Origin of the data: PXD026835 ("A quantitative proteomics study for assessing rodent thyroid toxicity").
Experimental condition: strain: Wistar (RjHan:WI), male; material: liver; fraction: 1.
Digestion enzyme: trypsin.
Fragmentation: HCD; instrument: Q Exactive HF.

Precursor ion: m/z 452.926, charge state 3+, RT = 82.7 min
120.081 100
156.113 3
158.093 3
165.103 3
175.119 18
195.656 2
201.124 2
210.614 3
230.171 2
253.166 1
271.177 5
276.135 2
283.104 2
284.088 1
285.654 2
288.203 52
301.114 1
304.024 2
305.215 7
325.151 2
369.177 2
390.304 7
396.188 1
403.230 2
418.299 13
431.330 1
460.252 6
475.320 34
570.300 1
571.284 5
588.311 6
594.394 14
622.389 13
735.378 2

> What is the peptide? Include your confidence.
1. [TMTpro]-IGFFQGDIR 99%

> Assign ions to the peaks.
175.119 = y1 | 288.203 = y2 | 403.230 = y3 | 460.252 = y4 | 588.311 = y5 | 735.378 = y6 | 418.299 = b1 | 475.320 = b2 | 622.389 = b3 | 158.093 = y1-17 | 271.177 = y2-17 | 570.300 = y5-18 | 571.284 = y5-17 | 285.654 = y5-18(2+) | 390.304 = a1 | 594.394 = a3 | 276.135 = internal-FQ | 301.114 = internal-QGD | 120.081 = immonium F | 305.215 = cleaved tag

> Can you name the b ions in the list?
b1, b2 and b3.

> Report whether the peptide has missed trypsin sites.
It has none.

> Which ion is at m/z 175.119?
Peak at m/z 175.119, assigned y1: the last residue (R), charge 1+.